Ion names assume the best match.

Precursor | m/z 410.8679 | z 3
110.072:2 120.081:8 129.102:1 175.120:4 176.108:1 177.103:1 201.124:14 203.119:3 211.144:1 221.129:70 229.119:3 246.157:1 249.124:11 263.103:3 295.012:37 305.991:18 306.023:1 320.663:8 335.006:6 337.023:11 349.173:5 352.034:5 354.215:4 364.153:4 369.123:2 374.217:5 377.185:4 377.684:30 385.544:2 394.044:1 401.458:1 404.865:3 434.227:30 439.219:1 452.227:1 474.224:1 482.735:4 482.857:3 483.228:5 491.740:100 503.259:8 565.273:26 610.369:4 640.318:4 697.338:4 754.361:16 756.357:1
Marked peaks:
| m/z | ion |
|---|---|
| 110.072 | Imm-H |
| 120.081 | Imm-F |
| 175.120 | y1 |
| 201.124 | int(DL-CO) |
| 221.129 | a2 |
| 229.119 | int(DL) |
| 246.157 | y2 |
| 249.124 | b2 |
| 263.103 | int(FD) |
| 320.663 | y5^2 |
| 349.173 | y6^2 |
| 364.153 | b3 |
| 374.217 | y3 |
| 377.185 | y10^3 |
| 377.684 | y7^2 |
| 404.865 | parent-H2O^3 |
| 434.227 | y8^2 |
| 482.735 | y9-H2O^2 |
| 483.228 | y9-NH3^2 |
| 491.740 | y9^2 |
| 503.259 | y4 |
| 565.273 | y10^2 |
| 640.318 | y5 |
| 697.338 | y6 |
| 754.361 | y7 |
Best candidate: TFDLGGHEQAR
Chance of being right: 99%
Mods: none | Calculated monoisotopic mass: 1229.5789 Da | Precursor mass error: +2.4 ppm | Share of listed intensity explained: 77% | Measured neutral mass: 1229.582 Da | Residues whose order the peaks leave open: none

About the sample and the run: Organism: Homo sapiens. The fragmentation method was HCD.